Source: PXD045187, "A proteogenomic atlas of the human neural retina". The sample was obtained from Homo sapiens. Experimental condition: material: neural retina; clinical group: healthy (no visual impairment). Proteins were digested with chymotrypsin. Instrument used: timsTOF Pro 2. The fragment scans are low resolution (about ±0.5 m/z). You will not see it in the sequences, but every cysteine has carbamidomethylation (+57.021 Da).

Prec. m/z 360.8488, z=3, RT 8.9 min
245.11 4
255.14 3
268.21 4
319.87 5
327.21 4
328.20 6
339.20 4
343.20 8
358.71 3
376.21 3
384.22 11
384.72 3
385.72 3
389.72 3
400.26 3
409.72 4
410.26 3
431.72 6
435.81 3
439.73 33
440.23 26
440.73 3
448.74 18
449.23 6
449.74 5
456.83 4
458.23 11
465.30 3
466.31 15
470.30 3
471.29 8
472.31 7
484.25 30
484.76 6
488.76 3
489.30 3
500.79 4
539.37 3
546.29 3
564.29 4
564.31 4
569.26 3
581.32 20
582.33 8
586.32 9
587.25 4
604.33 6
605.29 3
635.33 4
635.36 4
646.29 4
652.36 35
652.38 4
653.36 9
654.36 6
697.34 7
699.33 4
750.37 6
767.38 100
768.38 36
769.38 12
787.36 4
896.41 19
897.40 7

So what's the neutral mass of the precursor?
Using (m/z − 1.00728) × 3, the mass is 1079.525 Da.

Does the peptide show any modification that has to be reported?
None to report.

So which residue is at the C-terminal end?
Tyrosine, symbol Y.

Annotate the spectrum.
466.31 y3, 581.32 y4, 652.36 y5, 767.38 y6, 384.22 y6^2, 896.41 y7, 448.74 y7^2, 484.25 y8^2, 439.73 y7-H2O^2, 582.33 y4 13C, 768.38 y6 13C, 897.40 y7 13C

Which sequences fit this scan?
IAEDADRKY
Assignment confidence: 99%
Close rivals: -

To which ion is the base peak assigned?
It is y6 at m/z 767.38: the last 6 residues (DADRKY), charge 1+.

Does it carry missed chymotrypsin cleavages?
None present.

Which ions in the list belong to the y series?
y3, y4, y5, y6, y7 and y8.